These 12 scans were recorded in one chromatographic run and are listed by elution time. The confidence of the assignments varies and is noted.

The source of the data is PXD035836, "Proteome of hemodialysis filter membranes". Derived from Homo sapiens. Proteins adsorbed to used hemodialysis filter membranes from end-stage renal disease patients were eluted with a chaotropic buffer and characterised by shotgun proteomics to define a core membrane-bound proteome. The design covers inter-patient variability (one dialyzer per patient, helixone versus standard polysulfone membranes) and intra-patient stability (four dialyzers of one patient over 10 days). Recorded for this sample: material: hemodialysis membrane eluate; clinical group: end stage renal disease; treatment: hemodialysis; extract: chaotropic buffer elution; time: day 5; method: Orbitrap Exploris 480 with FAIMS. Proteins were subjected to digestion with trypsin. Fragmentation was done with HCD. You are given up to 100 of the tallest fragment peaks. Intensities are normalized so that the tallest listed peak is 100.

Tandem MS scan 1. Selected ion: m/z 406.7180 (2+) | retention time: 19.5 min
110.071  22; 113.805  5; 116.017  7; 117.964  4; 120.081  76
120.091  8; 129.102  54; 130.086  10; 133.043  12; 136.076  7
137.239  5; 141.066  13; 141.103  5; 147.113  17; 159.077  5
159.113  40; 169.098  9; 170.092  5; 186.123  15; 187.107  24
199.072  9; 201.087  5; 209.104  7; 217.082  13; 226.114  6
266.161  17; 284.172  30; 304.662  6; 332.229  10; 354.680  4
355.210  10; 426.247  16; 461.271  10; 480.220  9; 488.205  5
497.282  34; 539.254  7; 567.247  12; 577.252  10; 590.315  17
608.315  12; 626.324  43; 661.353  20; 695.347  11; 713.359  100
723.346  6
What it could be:
* VSEAAAHK | high
Monoisotopic mass: 811.4188 Da; Backbone bonds with an ion: 7 of 7; Taxon: Homo sapiens; Neutral mass: 811.421 Da
Peak identities: {"147.113": "y1", "284.172": "y2", "355.210": "y3", "426.247": "y4", "497.282": "y5", "626.324": "y6", "713.359": "y7", "187.107": "b2", "129.102": "y1-H2O", "130.086": "y1-NH3", "266.161": "y2-H2O", "608.315": "y6-H2O", "304.662": "y6-H2O^2+", "695.347": "y7-H2O", "169.098": "b2-H2O", "159.113": "a2", "199.072": "int(SE-H2O)", "201.087": "int(EA)", "209.104": "int(AH)", "217.082": "int(SE)", "110.071": "Imm-H"}

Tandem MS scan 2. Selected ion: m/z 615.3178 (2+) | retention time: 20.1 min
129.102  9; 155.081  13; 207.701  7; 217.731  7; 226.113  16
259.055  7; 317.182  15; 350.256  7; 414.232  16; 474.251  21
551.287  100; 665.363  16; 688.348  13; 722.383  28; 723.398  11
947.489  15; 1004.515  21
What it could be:
* GAPGPQGPPGPP[Oxidation]GK | medium
Neutral mass: 1228.621 Da
Peak identities: {"317.182": "y3", "414.232": "y4", "665.363": "y7", "722.383": "y8", "947.489": "y10", "474.251": "y10^2+", "1004.515": "y11", "551.287": "y12^2+", "129.102": "y1-H2O", "155.081": "int(PG)"}

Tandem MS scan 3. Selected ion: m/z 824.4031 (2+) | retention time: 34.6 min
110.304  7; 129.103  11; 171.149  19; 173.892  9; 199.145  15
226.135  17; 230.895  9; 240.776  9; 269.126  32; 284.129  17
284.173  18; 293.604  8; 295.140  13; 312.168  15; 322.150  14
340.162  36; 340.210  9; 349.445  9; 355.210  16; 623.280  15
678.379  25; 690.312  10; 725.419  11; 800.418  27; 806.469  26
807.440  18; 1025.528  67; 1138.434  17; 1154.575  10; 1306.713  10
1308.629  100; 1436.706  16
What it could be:
* PNGAPGEPQPC[Carbamidomethyl]LTGPR | fairly high
Monoisotopic mass: 1646.7835 Da; Backbone bonds with an ion: 6 of 15; Taxon: Homo sapiens; Neutral mass: 1646.792 Da
Peak identities: {"800.418": "y7", "1025.528": "y9", "1154.575": "y10", "1308.629": "y12", "1436.706": "y14", "269.126": "b3", "340.162": "b4", "623.280": "b7", "312.168": "y3-NH3", "322.150": "b4-H2O"}

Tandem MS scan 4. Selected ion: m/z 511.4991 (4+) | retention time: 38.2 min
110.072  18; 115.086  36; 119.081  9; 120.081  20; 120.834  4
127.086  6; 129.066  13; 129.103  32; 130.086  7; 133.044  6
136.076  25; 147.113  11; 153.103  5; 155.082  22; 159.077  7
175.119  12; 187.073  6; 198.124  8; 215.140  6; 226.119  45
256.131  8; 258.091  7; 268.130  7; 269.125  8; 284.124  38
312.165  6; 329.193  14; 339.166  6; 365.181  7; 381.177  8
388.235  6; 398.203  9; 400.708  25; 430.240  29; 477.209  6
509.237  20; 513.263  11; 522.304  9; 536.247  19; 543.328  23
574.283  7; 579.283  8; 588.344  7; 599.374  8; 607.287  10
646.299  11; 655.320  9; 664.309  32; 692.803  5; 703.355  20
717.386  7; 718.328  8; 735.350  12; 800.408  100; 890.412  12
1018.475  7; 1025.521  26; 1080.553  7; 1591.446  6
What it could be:
* AGPP[Oxidation]GPNGAPGEPQPC[Carbamidomethyl]LTGPR | medium
Neutral mass: 2041.967 Da
Peak identities: {"175.119": "y1", "329.193": "y3", "430.240": "y4", "543.328": "y5", "703.355": "y6", "800.408": "y7", "400.708": "y7^2+", "1025.521": "y9", "513.263": "y9^2+", "129.066": "b2", "226.119": "b3", "339.166": "b4", "607.287": "b7", "664.309": "b8", "735.350": "b9", "1018.475": "b12", "312.165": "y3-NH3", "646.299": "b8-H2O", "718.328": "b9-NH3", "198.124": "a3", "127.086": "int(GP-CO)", "155.082": "int(GP)", "159.077": "int(TG)", "187.073": "int(GE)", "215.140": "int(LT)", "256.131": "int(TGP)", "258.091": "int(PC[Carbamidomethyl])", "268.130": "int(GPP[Oxidation])", "269.125": "int(GPN)", "284.124": "int(PGE)", "365.181": "int(PP[Oxidation]GP)", "381.177": "int(PGEP)", "509.237": "int(PGEPQ)", "536.247": "int(PP[Oxidation]GPNG)", "133.044": "Imm-C(cam)"}

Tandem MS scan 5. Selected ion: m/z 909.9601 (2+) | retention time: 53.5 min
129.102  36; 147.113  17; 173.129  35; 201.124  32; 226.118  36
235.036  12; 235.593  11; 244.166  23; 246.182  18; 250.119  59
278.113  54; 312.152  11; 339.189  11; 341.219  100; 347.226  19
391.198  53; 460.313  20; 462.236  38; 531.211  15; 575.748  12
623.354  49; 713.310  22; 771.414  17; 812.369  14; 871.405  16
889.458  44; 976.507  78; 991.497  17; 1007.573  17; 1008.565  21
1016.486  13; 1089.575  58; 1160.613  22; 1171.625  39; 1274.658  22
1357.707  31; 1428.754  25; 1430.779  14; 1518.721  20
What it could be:
* NYLAWYQ[Deamidated]QKPGQPPK | low
* NYLAWYQQ[Deamidated]KPGQPPK | very low
The doubt is over which residue is modified.
Taxon: Homo sapiens; Neutral mass: 1817.906 Da
Peak identities, assuming the first: {"147.113": "y1", "244.166": "y2", "341.219": "y3", "623.354": "y6", "1008.565": "y9", "1171.625": "y10", "1357.707": "y11", "1428.754": "y12", "771.414": "y13^2+", "278.113": "b2", "391.198": "b3", "462.236": "b4", "129.102": "y1-H2O", "250.119": "a2", "226.118": "int(QP)"}

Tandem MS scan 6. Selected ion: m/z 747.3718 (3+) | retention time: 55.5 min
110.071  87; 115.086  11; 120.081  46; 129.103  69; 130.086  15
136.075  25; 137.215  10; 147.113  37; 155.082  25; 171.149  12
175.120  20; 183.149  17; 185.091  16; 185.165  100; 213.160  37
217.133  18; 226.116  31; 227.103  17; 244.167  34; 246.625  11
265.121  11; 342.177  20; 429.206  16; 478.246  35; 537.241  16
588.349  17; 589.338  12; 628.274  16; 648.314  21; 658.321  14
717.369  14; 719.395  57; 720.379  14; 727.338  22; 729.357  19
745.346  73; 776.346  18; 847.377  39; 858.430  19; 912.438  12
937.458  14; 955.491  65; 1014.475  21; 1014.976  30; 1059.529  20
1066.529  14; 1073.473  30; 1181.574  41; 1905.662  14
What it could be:
* VLGPFC[Carbamidomethyl]GEKAPEPISTQSHSV | fairly high
Monoisotopic mass: 2239.0943 Da; Backbone bonds with an ion: 8 of 20; Taxon: Homo sapiens; Neutral mass: 2239.094 Da
Peak identities: {"342.177": "y3", "429.206": "y4", "658.321": "y6", "745.346": "y7", "858.430": "y8", "955.491": "y9", "478.246": "y9^2+", "1181.574": "y11", "1014.475": "y19^2+", "213.160": "b2", "1059.529": "b10", "727.338": "y7-H2O", "1066.529": "y10-H2O", "185.165": "a2", "155.082": "int(GP)", "227.103": "int(PE)", "110.071": "Imm-H", "120.081": "Imm-F", "1014.976": "y19^2+ M+1"}

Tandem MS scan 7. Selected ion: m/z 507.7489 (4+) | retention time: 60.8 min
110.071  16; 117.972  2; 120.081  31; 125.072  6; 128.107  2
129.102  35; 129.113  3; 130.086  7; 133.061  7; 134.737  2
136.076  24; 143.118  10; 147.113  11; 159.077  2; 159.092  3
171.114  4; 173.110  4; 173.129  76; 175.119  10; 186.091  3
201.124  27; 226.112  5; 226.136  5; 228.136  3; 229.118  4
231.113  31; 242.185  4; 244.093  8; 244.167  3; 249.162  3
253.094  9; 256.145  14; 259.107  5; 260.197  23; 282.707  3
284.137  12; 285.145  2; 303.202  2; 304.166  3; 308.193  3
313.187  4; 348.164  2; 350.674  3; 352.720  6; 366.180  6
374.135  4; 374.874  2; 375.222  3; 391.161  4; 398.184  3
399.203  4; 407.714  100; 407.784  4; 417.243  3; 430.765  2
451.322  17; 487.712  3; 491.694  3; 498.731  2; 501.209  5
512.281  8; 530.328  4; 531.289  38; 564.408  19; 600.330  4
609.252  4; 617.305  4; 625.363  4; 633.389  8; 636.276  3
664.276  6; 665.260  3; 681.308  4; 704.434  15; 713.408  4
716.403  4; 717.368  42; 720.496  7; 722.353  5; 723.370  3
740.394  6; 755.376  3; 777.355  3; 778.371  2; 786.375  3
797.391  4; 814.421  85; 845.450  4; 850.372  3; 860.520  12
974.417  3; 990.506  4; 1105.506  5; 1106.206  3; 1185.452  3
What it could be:
* QFDQYIKDSYDLHDLK | high
Monoisotopic mass: 2026.9636 Da; Backbone bonds with an ion: 11 of 15; Taxon: Homo sapiens; Neutral mass: 2026.966 Da
Peak identities: {"147.113": "y1", "260.197": "y2", "375.222": "y3", "512.281": "y4", "625.363": "y5", "313.187": "y5^2+", "740.394": "y6", "990.506": "y8", "1105.506": "y9", "617.305": "y10^2+", "755.376": "y12^2+", "391.161": "b3", "129.102": "y1-H2O", "130.086": "y1-NH3", "242.185": "y2-H2O", "723.370": "y6-NH3", "259.107": "b2-NH3", "374.135": "b3-NH3", "501.209": "b4-H2O", "664.276": "b5-H2O", "665.260": "b5-NH3", "777.355": "b6-H2O", "636.276": "b10-NH3^2+", "366.180": "int(DLH)", "110.071": "Imm-H", "120.081": "Imm-F", "136.076": "Imm-Y"}

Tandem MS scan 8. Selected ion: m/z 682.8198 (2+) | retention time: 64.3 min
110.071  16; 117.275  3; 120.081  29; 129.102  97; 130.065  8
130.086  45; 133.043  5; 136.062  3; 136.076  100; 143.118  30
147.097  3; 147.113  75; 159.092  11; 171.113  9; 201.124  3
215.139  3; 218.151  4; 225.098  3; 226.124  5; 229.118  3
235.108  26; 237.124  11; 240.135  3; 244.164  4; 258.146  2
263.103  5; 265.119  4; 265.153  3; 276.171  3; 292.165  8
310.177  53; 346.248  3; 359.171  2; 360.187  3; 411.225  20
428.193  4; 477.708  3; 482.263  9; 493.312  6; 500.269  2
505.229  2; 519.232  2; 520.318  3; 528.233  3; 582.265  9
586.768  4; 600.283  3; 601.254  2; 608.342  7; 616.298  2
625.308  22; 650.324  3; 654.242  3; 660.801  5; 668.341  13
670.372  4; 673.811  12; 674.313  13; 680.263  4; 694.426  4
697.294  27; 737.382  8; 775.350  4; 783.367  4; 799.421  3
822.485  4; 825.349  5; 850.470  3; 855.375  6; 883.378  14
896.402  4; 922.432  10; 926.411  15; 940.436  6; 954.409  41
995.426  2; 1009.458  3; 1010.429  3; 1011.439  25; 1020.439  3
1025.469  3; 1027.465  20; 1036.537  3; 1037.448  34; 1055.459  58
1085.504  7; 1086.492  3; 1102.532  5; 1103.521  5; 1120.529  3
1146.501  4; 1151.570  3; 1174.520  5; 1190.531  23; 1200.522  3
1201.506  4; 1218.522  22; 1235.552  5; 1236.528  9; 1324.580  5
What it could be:
* DFYRDWATYK | high
Monoisotopic mass: 1363.6197 Da; Backbone bonds with an ion: 8 of 9; Taxon: Homo sapiens; Neutral mass: 1363.625 Da
Peak identities: {"147.113": "y1", "310.177": "y2", "411.225": "y3", "482.263": "y4", "668.341": "y5", "783.367": "y6", "1102.532": "y8", "625.308": "y9^2+", "263.103": "b2", "582.265": "b4", "697.294": "b5", "883.378": "b6", "954.409": "b7", "477.708": "b7^2+", "1055.459": "b8", "528.233": "b8^2+", "1218.522": "b9", "129.102": "y1-H2O", "130.086": "y1-NH3", "292.165": "y2-H2O", "650.324": "y5-H2O", "1085.504": "y8-NH3", "616.298": "y9-H2O^2+", "680.263": "b5-NH3", "1037.448": "b8-H2O", "519.232": "b8-H2O^2+", "1200.522": "b9-H2O", "1201.506": "b9-NH3", "601.254": "b9-NH3^2+", "235.108": "a2", "855.375": "a6", "926.411": "a7", "1027.465": "a8", "1190.531": "a9", "673.811": "parent-H2O^2+", "237.124": "int(TY-CO)", "265.119": "int(TY)", "359.171": "int(WAT)", "120.081": "Imm-F", "136.076": "Imm-Y", "159.092": "Imm-W", "674.313": "parent-H2O^2+ M+1"}

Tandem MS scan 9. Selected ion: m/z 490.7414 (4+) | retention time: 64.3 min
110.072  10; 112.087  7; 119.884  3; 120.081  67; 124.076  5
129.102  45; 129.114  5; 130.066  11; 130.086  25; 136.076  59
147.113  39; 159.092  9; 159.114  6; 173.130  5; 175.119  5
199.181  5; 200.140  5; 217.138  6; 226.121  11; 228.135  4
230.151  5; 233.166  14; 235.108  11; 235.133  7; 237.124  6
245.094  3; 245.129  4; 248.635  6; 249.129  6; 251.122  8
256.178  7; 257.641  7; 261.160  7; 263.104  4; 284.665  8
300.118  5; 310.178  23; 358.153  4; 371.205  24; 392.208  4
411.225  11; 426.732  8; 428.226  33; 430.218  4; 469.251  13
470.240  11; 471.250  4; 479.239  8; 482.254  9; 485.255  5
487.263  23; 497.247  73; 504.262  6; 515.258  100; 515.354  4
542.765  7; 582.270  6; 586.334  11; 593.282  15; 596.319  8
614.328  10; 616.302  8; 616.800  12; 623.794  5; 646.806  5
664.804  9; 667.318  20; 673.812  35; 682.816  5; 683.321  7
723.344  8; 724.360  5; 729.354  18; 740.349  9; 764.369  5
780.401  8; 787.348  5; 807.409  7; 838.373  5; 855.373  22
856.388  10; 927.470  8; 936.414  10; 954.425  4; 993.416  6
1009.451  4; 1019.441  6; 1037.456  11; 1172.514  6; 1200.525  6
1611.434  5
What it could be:
* RVDGSVDFYRD[Dehydrated]WATYK | medium
Neutral mass: 1958.936 Da
Peak identities: {"147.113": "y1", "310.178": "y2", "411.225": "y3", "542.765": "y8^2+", "616.302": "y9^2+", "673.812": "y10^2+", "723.344": "y11^2+", "256.178": "b2", "371.205": "b3", "428.226": "b4", "515.258": "b5", "614.328": "b6", "729.354": "b7", "646.806": "b11^2+", "129.102": "y1-H2O", "130.086": "y1-NH3", "664.804": "y10-H2O^2+", "120.081": "b2-NH3^2+", "497.247": "b5-H2O", "249.129": "b5-H2O^2+", "596.319": "b6-H2O", "129.114": "a1", "487.263": "a5", "586.334": "a6", "235.108": "int(DF-CO)", "263.104": "int(DF)", "582.270": "int(DFYR)", "112.087": "Imm-R-NH3", "136.076": "Imm-Y", "159.092": "Imm-W", "616.800": "y9^2+ M+1"}

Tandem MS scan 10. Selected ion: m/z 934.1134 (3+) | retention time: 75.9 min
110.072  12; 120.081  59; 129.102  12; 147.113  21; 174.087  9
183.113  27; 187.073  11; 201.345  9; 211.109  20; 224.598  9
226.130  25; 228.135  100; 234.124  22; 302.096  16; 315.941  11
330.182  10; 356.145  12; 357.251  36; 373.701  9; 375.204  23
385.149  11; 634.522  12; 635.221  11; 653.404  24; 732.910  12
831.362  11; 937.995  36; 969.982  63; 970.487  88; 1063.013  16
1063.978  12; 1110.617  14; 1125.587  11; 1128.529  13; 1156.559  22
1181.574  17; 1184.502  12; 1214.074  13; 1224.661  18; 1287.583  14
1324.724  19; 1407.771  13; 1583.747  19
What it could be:
* LNFNGEGEPEELM[Oxidation]VDN[Deamidated]WRPAQPLK | low
* LNFN[Deamidated]GEGEPEELM[Oxidation]VDNWRPAQPLK | very low
The doubt is over which residue is modified.
Neutral mass: 2799.318 Da
Peak identities, assuming the first: {"147.113": "y1", "357.251": "y3", "653.404": "y6", "1110.617": "y9", "1324.724": "y11", "970.487": "y16^2+", "1156.559": "y20^2+", "228.135": "b2", "375.204": "b3", "129.102": "y1-H2O", "211.109": "b2-NH3", "187.073": "int(GE)", "356.145": "int(EPE)", "120.081": "Imm-F"}

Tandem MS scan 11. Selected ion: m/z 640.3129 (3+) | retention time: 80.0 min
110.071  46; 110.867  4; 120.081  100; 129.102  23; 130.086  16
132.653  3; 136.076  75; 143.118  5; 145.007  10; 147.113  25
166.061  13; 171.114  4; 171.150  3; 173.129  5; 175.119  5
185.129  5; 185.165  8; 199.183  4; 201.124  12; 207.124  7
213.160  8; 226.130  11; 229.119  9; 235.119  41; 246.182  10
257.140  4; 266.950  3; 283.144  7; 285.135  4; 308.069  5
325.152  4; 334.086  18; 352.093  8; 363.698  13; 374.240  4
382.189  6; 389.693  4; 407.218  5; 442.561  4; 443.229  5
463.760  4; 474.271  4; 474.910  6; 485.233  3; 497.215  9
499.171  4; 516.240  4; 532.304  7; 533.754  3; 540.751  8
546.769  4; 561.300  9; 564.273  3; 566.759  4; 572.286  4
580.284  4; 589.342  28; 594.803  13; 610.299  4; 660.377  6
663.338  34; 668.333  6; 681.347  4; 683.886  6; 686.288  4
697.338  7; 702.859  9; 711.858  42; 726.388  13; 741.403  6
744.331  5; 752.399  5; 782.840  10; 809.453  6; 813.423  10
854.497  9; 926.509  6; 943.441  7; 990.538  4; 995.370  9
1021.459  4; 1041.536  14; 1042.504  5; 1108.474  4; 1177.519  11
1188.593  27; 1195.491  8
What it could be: no peptide assigned
Neutral mass: 1917.917 Da

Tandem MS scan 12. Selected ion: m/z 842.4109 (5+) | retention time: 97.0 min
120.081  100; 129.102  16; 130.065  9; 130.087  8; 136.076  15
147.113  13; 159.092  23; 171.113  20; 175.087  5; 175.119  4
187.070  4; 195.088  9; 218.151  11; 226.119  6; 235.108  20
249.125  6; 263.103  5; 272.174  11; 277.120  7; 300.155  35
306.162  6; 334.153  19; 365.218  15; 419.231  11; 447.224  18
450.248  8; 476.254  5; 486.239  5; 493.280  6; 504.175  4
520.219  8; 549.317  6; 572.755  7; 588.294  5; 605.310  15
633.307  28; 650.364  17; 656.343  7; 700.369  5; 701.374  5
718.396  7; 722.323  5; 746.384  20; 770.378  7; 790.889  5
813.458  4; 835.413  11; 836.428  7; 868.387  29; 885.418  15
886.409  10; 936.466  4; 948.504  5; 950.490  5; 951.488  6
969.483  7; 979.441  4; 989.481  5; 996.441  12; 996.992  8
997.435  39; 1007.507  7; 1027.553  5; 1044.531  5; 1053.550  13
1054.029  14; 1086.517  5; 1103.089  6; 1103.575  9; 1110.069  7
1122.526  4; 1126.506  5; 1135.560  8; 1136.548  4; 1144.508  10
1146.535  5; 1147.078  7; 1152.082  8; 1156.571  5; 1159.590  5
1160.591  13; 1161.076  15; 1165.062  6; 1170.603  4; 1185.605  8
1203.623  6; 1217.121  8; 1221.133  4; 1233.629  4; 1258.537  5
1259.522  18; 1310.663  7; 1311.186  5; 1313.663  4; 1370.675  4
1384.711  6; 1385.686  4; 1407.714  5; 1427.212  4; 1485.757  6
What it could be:
* LGEFWLGNDNIHALTAQGTSELRVDLVDFE[Dehydrated]DNYQFAK | very low
* LGEFWLGNDNIHALTAQGTSELRVDLVD[Dehydrated]FEDNYQFAK | very low
* LGEFWLGNDNIHALTAQGT[Dehydrated]SELRVDLVDFEDNYQFAK | very low
The doubt is over which residue is modified.
Neutral mass: 4207.018 Da
Peak identities, assuming the first: {"147.113": "y1", "218.151": "y2", "365.218": "y3", "493.280": "y4", "656.343": "y5", "770.378": "y6", "885.418": "y7", "996.441": "y8", "1258.537": "y10", "171.113": "b2", "300.155": "b3", "447.224": "b4", "633.307": "b5", "746.384": "b6", "1146.535": "b10", "790.889": "b14^2+", "969.483": "b18^2+", "129.102": "y1-H2O", "130.087": "y1-NH3", "476.254": "y4-NH3", "868.387": "y7-NH3", "1126.506": "y9-NH3", "419.231": "a4", "605.310": "a5", "718.396": "a6", "187.070": "int(GE)", "235.108": "int(DF-CO)", "249.125": "int(EF-CO)", "263.103": "int(DF)", "277.120": "int(EF)", "306.162": "int(FW-CO)", "334.153": "int(FW)", "504.175": "int(E[Dehydrated]DNY)", "520.219": "int(GEFW)", "120.081": "Imm-F", "136.076": "Imm-Y", "159.092": "Imm-W"}